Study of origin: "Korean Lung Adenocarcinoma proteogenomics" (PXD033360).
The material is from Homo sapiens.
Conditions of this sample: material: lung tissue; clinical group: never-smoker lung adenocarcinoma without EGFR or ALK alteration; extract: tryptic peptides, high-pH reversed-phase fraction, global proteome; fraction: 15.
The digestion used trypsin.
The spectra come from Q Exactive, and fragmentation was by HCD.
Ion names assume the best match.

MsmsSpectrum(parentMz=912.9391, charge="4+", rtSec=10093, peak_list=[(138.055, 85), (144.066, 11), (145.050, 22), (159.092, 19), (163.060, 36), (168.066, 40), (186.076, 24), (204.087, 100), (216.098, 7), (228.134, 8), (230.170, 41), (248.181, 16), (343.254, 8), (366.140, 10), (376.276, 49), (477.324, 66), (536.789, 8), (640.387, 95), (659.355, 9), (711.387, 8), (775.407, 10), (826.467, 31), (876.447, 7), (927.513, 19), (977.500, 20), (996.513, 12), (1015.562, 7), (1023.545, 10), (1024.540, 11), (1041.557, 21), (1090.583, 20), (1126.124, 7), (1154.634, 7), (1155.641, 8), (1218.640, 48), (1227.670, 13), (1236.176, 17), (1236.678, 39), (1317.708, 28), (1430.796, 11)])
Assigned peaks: no assignments
Candidate peptides: unknown
Precursor neutral mass: 3647.727 Da